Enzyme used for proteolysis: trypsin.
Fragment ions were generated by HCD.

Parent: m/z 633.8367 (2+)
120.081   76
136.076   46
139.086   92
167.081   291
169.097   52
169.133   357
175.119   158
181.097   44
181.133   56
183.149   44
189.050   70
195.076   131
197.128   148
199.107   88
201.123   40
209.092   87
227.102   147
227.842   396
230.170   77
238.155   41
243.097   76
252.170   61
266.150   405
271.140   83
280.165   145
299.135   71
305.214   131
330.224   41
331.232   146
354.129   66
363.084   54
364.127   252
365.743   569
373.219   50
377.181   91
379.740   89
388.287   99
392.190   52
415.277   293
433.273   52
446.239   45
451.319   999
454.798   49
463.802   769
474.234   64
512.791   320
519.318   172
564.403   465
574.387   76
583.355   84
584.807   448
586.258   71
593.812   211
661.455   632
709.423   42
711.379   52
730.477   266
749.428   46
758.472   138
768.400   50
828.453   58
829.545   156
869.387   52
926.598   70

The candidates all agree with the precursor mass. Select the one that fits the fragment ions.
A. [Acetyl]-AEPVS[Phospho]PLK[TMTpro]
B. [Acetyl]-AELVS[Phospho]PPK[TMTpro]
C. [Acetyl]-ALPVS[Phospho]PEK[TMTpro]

The answer is A, [Acetyl]-AEPVS[Phospho]PLK[TMTpro]. Ion matches (b and y): 6 for A, 3 for B and 1 for C.

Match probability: 0.99
What each peak is:
ion	m/z
internal-PV-28	169.133
internal-PV	197.128
internal-EP-28	199.107
internal-EP-18	209.092
internal-EP	227.102
b2	243.097
intact tag	305.214
internal-PVS[Phospho]	364.127
y4-98^2+	365.743
y5-98^2+	415.277
y1	451.319
y6-98^2+	463.802
y6^2+	512.791
y2	564.403
y3	661.455
y4-98	730.477
y4	828.453
y5-98	829.545
y6-98	926.598